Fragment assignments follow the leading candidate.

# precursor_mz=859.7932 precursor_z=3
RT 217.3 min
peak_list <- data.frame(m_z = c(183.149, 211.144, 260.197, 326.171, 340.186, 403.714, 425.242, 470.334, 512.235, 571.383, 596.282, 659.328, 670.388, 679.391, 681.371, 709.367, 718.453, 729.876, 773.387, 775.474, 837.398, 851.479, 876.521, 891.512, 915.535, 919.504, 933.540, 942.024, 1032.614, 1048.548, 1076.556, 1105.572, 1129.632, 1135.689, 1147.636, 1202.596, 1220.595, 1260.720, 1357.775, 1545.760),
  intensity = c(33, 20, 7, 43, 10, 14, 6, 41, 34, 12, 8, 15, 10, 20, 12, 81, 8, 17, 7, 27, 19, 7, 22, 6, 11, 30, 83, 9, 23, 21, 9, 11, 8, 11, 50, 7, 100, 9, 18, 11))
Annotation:
260.197 → y2
470.334 → y4
571.383 → y5
718.453 → y6
775.474 → y7
876.521 → y8
933.540 → y9
1032.614 → y10
1147.636 → y11
1260.720 → y12
1357.775 → y13
679.391 → y13(2+)
596.282 → b4
709.367 → b5
403.714 → b6(2+)
919.504 → b7
1048.548 → b8
1105.572 → b9
1220.595 → b10
659.328 → b11(2+)
1545.760 → b13
773.387 → b13(2+)
915.535 → y9-H2O
1129.632 → y11-H2O
670.388 → y13-H2O(2+)
1202.596 → b10-H2O
681.371 → a5
891.512 → a7
183.149 → LP-CO internal
211.144 → LP internal
326.171 → DPI internal
340.186 → PIE internal
425.242 → PIDV internal
512.235 → PIEGD internal
Best match: YREFLPIEGDPIDVGTGFTPLLK, near certain
Mods: none
Molecular formula: C121H185N27O35
Theoretical neutral mass: 2576.3526 Da
Precursor mass error: +2.0 ppm
Explained intensity: 92%
Backbone bonds with an ion: 17 of 22
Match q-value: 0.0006

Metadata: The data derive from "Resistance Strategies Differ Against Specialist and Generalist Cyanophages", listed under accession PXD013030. Experimental condition: organism: Synechococcus; treatment: cyanophage infection. The protease used was trypsin. MS/MS on Q Exactive, fragmentation by HCD.